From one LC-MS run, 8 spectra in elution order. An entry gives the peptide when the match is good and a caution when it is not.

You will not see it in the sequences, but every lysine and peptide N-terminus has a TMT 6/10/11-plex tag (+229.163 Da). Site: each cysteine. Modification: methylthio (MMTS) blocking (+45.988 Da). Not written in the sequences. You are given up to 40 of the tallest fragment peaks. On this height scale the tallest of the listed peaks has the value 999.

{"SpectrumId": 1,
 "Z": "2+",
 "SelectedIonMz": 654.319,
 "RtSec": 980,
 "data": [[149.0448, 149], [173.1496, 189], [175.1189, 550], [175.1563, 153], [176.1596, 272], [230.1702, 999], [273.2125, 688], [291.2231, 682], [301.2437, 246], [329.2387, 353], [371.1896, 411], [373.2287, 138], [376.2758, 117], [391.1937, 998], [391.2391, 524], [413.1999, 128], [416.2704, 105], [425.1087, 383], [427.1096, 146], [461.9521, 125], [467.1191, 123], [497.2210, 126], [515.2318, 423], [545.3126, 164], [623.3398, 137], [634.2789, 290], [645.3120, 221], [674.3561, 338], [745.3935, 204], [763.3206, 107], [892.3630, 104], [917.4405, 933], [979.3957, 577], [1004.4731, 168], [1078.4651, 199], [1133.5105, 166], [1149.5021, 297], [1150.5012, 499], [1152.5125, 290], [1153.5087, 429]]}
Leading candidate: VSEEAGDSER
Match confidence: 99%
Alternative assignments: none
Formula: C49[13C]4H87N14[15N]O23
Matched intensity: 50%
Organism: Mus musculus
Fragment assignments: 175.12 = y(1), 230.17 = cleaved tag, 301.24 = a(1), 329.24 = b(1), 391.19 = y(3), 416.27 = b(2), 545.31 = b(3), 634.28 = y(6), 645.31 = prec-H2O²⁺, 674.36 = b(4), 745.39 = b(5), 763.32 = y(7), 892.36 = y(8), 917.44 = b(7), 979.40 = y(9), 1004.47 = b(8), 1133.51 = b(9)

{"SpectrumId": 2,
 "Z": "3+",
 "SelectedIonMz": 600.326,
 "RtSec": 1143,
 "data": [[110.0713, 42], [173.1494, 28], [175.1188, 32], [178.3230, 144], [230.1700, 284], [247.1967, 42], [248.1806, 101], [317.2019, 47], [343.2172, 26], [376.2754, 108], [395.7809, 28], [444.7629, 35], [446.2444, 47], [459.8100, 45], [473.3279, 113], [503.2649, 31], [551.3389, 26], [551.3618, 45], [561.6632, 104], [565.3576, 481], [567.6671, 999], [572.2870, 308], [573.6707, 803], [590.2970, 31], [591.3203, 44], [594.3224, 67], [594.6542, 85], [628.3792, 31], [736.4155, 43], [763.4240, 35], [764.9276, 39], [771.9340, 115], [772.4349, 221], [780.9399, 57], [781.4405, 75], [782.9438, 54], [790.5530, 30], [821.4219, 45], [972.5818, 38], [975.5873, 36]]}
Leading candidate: SEGS(ph)PNQGKK
Match confidence: 99%
Alternative assignments: none
Formula: C65[13C]12H131N17[15N]3O26P
Matched intensity: 52%
Organism: Mus musculus
Fragment assignments: 230.17 = cleaved tag, 317.20 = b(1), 376.28 = y(1), 395.78 = y(3)²⁺, 446.24 = b(2), 459.81 = y(4)²⁺, 503.26 = b(3), 565.36 = y(6)²⁺, 567.67 = prec-H3PO4³⁺, 572.29 = b(4)-H3PO4, 594.32 = prec-H2O³⁺, 594.65 = prec-NH3³⁺, 628.38 = y(8)-H3PO4²⁺, 790.55 = y(3)

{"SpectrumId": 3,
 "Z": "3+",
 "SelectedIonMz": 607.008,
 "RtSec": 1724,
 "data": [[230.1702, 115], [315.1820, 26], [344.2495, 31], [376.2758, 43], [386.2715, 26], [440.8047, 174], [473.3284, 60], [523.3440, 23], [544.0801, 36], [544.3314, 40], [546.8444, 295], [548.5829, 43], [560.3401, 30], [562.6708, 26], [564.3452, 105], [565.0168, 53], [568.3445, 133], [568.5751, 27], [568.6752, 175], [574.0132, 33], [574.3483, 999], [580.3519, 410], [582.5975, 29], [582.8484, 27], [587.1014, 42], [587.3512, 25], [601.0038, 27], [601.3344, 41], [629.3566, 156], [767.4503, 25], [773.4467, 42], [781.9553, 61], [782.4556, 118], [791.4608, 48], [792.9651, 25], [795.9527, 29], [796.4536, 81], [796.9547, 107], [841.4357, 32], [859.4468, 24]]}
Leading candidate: RSSS(ph)PDKFK
Match confidence: 95%
Alternative assignments: none
Formula: C69[13C]12H135N17[15N]3O24P
Matched intensity: 52%
Organism: Mus musculus
Fragment assignments: 230.17 = cleaved tag, 315.18 = b(4)-H3PO4²⁺, 376.28 = y(1), 386.27 = b(1), 440.80 = y(3)²⁺, 523.34 = y(2), 546.84 = y(5)²⁺, 560.34 = b(3), 574.35 = prec-H3PO4³⁺, 601.00 = prec-H2O³⁺, 601.33 = prec-NH3³⁺, 629.36 = b(4)-H3PO4, 841.44 = b(6)-H3PO4

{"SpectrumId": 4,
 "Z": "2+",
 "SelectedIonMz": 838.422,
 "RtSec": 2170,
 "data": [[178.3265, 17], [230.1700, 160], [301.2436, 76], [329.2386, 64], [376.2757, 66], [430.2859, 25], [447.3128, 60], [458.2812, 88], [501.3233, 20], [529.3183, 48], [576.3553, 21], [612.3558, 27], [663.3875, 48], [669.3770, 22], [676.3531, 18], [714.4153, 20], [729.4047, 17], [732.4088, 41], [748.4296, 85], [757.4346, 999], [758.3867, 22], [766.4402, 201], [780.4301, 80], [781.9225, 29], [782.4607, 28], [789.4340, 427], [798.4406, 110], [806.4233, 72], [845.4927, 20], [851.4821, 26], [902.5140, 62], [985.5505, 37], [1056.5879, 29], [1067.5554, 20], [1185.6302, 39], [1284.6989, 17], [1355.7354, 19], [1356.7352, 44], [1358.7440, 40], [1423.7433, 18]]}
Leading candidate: VEAM(ox)GIS(ph)SEAK
Match confidence: 98%
Alternative assignments: none
Formula: C62[13C]8H121N14[15N]2O26PS
Matched intensity: 43%
Organism: Mus musculus
Fragment assignments: 230.17 = cleaved tag, 301.24 = a(1), 329.24 = b(1), 376.28 = y(1), 430.29 = a(2), 447.31 = y(2), 458.28 = b(2), 501.32 = a(3), 529.32 = b(3), 576.36 = y(3), 612.36 = b(4)-CH4SO, 663.39 = y(4), 669.38 = b(5)-CH4SO, 676.35 = b(4), 732.41 = y(5)-H3PO4, 782.46 = b(6)-CH4SO, 789.43 = prec-H3PO4²⁺, 806.42 = prec-CH4SO²⁺, 845.49 = y(6)-H3PO4, 902.51 = y(7)-H3PO4

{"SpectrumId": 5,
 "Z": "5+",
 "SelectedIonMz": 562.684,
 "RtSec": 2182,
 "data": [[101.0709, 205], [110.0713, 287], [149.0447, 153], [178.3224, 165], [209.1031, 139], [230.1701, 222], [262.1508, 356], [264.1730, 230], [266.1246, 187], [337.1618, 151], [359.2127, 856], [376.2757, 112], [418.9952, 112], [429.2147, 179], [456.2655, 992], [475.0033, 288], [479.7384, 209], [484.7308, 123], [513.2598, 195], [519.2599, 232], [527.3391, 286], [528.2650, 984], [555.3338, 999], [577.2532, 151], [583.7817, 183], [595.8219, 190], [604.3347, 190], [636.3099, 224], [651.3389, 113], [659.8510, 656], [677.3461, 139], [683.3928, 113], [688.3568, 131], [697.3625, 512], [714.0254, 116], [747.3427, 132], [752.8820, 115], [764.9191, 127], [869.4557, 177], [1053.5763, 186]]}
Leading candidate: EPVQGEIAHQPLQPTGPS(ph)SRESR
Match confidence: 45%
Alternative assignments: EPVQGEIAHQPLQPTGPSS(ph)RESR [45%]; EPVQGEIAHQPLQPTGPSSRES(ph)R [10%]
The fragments leave the site open.
Organism: Mus musculus
Fragment assignments for the first candidate: 101.07 = Imm-Q, 110.07 = Imm-H, 209.10 = internal AH, 230.17 = cleaved tag, 262.15 = y(2), 266.12 = internal HQ, 337.16 = internal AHQ, 359.21 = b(1), 429.21 = y(8)-H3PO4²⁺, 456.27 = b(2), 479.74 = y(9)-H3PO4²⁺, 527.34 = a(3), 528.27 = y(10)-H3PO4²⁺, 555.33 = b(3), 577.25 = y(10)²⁺, 595.82 = b(9)²⁺, 651.34 = b(10)-NH3²⁺, 659.85 = b(10)²⁺, 683.39 = b(4), 697.36 = y(13)-H3PO4²⁺, 764.92 = b(12)²⁺, 869.46 = b(6), 1053.58 = b(8)

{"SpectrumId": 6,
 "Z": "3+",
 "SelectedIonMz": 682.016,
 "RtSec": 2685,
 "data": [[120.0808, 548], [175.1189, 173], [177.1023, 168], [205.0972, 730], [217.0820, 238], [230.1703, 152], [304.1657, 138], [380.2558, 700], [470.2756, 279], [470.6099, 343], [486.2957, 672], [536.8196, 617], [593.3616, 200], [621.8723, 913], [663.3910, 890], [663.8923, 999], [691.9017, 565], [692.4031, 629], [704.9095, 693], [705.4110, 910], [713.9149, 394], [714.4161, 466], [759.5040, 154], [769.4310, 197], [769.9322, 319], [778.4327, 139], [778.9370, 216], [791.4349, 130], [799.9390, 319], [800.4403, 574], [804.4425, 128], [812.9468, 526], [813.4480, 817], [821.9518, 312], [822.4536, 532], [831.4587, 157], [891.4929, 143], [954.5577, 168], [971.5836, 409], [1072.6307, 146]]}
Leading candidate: TDPAKTLGT(ph)SLCPR
Match confidence: 75%
Alternative assignments: TDPAKTLGTS(ph)LCPR [15%]
The fragments leave the site open.
Fragment assignments for the first candidate: 175.12 = y(1), 230.17 = cleaved tag, 486.30 = b(5)²⁺, 536.82 = b(6)²⁺, 593.36 = b(7)²⁺, 621.87 = b(8)²⁺, 663.39 = b(9)-H3PO4²⁺, 663.89 = b(9)-H3PO4²⁺+i, 954.56 = b(5)-NH3, 971.58 = b(5), 1072.63 = b(6)

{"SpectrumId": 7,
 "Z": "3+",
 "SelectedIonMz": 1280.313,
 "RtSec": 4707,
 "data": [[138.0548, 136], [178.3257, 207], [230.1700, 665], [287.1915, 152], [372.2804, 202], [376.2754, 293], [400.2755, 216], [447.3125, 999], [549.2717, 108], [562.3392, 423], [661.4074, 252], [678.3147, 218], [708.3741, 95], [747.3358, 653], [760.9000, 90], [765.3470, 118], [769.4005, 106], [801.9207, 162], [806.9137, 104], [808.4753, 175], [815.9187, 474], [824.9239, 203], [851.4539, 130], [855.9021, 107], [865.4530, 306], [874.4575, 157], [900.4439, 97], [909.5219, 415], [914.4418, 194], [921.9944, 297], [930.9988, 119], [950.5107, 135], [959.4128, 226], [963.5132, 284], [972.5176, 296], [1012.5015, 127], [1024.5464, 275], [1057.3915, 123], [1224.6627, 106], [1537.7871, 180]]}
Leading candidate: GICES(ph)PDKVSQVLTPYPSESLDTFVDAK
Match confidence: 98%
Alternative assignments: none
Formula: C158[13C]12H272N34[15N]3O56PS2
Matched intensity: 80%
Organism: Mus musculus
Fragment assignments: 230.17 = cleaved tag, 287.19 = b(1), 372.28 = a(2), 376.28 = y(1), 400.28 = b(2), 447.31 = y(2), 549.27 = b(3), 562.34 = y(3), 661.41 = y(4), 678.31 = b(4), 708.37 = b(9)-H3PO4²⁺, 747.34 = b(5)-H3PO4, 769.40 = y(12)²⁺, 808.48 = y(5), 815.92 = b(11)-H3PO4²⁺, 855.90 = b(11)-H2O²⁺, 865.45 = b(12)-H3PO4²⁺, 909.52 = y(6), 914.44 = b(12)²⁺, 921.99 = b(13)-H3PO4²⁺, 959.41 = b(7)-H3PO4, 972.52 = b(14)-H3PO4²⁺, 1012.50 = b(14)-H2O²⁺, 1024.55 = y(7), 1057.39 = b(7), 1224.66 = y(9), 1537.79 = y(12)

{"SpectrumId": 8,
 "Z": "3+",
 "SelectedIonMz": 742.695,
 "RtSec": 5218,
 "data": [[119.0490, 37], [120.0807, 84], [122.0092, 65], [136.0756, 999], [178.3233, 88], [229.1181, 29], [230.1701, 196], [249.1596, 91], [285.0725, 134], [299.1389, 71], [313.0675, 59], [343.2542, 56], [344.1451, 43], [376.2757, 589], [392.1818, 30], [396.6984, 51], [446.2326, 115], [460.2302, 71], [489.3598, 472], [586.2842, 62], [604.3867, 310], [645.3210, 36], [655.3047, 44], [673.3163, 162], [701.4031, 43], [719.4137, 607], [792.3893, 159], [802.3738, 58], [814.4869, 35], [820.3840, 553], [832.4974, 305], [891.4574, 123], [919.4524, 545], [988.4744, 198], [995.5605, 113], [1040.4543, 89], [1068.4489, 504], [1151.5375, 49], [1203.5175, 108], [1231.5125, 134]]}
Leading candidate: LY(ph)SFVCYYLDDLK
Match confidence: 99%
Alternative assignments: none
Formula: C96[13C]8H155N16[15N]2O29PS2
Matched intensity: 89%
Organism: Mus musculus
Fragment assignments: 120.08 = Imm-F, 136.08 = Imm-Y, 229.12 = internal LD, 230.17 = cleaved tag, 285.07 = internal CY-CO, 313.07 = internal CY, 343.25 = b(1), 344.15 = internal LDD, 376.28 = y(1), 392.18 = internal YLD, 489.36 = y(2), 586.28 = b(2), 604.39 = y(3), 645.32 = a(3), 655.30 = b(3)-H2O, 673.32 = b(3), 701.40 = y(4)-H2O, 719.41 = y(4), 792.39 = a(4), 802.37 = b(4)-H2O, 814.49 = y(5)-H2O, 820.38 = b(4), 832.50 = y(5), 891.46 = a(5), 919.45 = b(5), 995.56 = y(6), 1040.45 = a(6), 1068.45 = b(6), 1203.52 = a(7), 1231.51 = b(7)

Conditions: Species of origin: Mus musculus. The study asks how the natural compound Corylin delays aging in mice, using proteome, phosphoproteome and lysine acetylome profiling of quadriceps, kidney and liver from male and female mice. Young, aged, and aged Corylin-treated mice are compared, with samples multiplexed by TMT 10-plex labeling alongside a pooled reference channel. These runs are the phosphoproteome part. Conditions of this sample: strain: C57BL/6J; material: quadriceps muscle; extract: TiO2 phosphopeptide enrichment (acetyl-lysine flow-through); sex: male; mixed groups: young, aged, aged + Corylin, pooled reference. The peptides come from proteins digested with trypsin. The instrument was Orbitrap Fusion Lumos.